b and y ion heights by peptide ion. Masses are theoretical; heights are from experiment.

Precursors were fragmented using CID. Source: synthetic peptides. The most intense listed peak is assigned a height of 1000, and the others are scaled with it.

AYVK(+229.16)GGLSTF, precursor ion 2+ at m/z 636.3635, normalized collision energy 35
{235.108, 90} b2, {267.134, 180} y2, {334.176, 80} b3, {354.166, 220} y3, {374.731, 10} b5^2, {403.242, 50} b6^2
{459.784, 200} b7^2, {467.250, 60} y4, {469.779, 70} y7^2, {503.300, 270} b8^2, {519.313, 230} y8^2, {524.271, 120} y5
{553.824, 660} b9^2, {581.293, 1000} y6, {600.845, 210} y9^2, {691.434, 460} b4, {748.456, 140} b5, {805.477, 150} b6
{918.561, 900} b7, {938.551, 250} y7, {1005.593, 260} b8, {1037.619, 50} y8, {1106.641, 40} b9

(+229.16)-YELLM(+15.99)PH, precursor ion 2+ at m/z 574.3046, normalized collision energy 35
{253.130, 398} y2, {393.234, 11} b1, {400.165, 23} y3, {513.249, 11} y4, {522.276, 68} b2, {626.333, 23} y5
{635.360, 68} b3, {748.444, 250} b4, {895.480, 1000} b5, {992.532, 11} b6

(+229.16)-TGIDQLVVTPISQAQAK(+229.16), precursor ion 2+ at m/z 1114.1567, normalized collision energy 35
{331.218, 30} b1, {376.276, 90} y1, {388.239, 40} b2, {447.313, 100} y2, {501.323, 90} b3, {575.371, 80} y3
{616.350, 790} b4, {646.409, 120} y4, {744.409, 280} b5, {774.467, 50} y5, {857.493, 480} b6, {861.499, 250} y6
{956.561, 730} b7, {974.583, 20} y7, {1055.630, 790} b8, {1071.636, 1000} y8, {1156.677, 470} b9, {1172.684, 750} y9
{1253.730, 20} b10, {1271.752, 600} y10, {1366.814, 100} b11, {1370.820, 350} y11, {1453.846, 20} b12, {1483.905, 120} y12
{1581.905, 30} b13, {1611.963, 450} y13, {1652.942, 60} b14, {1726.990, 90} y14, {1781.001, 70} b15, {1852.038, 70} b16
{1897.096, 50} y16

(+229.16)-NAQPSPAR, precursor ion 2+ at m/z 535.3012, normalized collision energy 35
{175.119, 300} y1, {246.156, 40} y2, {343.209, 190} y3, {344.213, 350} b1, {415.250, 380} b2, {430.241, 70} y4
{527.294, 1000} y5, {543.309, 890} b3, {640.362, 40} b4, {655.352, 210} y6, {726.389, 260} y7, {727.394, 880} b5
{824.446, 20} b6, {895.484, 420} b7